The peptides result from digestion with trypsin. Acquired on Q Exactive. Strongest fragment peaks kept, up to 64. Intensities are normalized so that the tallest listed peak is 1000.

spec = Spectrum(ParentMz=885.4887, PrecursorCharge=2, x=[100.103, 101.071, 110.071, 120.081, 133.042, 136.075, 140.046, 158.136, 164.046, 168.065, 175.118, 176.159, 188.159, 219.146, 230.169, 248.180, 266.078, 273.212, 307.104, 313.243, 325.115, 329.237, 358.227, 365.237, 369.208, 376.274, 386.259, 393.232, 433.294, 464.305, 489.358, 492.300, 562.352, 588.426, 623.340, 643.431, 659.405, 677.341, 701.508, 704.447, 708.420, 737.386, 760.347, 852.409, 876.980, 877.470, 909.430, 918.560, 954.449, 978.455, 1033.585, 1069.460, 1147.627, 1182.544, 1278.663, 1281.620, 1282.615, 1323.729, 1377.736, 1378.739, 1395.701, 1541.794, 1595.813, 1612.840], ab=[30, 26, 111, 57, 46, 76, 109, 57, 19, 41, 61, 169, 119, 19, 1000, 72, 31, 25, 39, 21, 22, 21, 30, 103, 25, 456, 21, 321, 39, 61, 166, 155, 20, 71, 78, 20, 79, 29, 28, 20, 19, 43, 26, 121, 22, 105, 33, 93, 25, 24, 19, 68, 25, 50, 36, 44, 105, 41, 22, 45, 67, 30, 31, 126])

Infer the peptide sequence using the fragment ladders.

Precursor m/z 885.4887, charge 2+, neutral mass 1768.963 Da.

y-ion ladder, read starting at the C-terminus, from H2O plus a proton (19.018):
y1 376.274: +357.256 = K(+229.16)
y2 489.358: +113.084 = L/I
y3 588.426: +99.068 = V
y4 701.508: +113.082 = L/I
y6 918.560: +217.052 = a gap that could be C(+57.02) + G
y7 1033.585: +115.025 = D
y8 1147.627: +114.042 = N
y9 1278.663: +131.036 = M
y10 1377.736: +99.073 = V
From the last y ion to the whole peptide (MH+): 392.23 = Y with the terminal +229.16

b series, reading in from the N-terminus, initial value a proton (1.007):
b1 393.232: +392.225 = Y with the terminal +229.16
b2 492.300: +99.068 = V
b3 623.340: +131.040 = M
b4 737.386: +114.046 = N
b5 852.409: +115.023 = D
b6 909.430: +57.021 = G
b7 1069.460: +160.030 = C(+57.02)
b8 1182.544: +113.084 = L/I
b9 1281.620: +99.076 = V
End of the b ladder to MH+ - H2O: 470.34 = a gap that could be K(+229.16) + L/I

The peptide in the match is (+229.16)-YVMNDGC(+57.02)LVIK(+229.16), at 1768.962 Da by calculation. Telling L from I takes more than these masses.

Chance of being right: 99%
Peak annotations: 133.042: Imm-C(cam), 136.075: Imm-Y, 230.169: whole tag, 365.237: a1, 376.274: y1, 393.232: b1, 464.305: a2, 489.358: y2, 492.300: b2, 588.426: y3, 623.340: b3, 701.508: y4, 737.386: b4, 852.409: b5, 909.430: b6, 918.560: y6, 1033.585: y7, 1069.460: b7, 1147.627: y8, 1182.544: b8, 1278.663: y9, 1281.620: b9, 1377.736: y10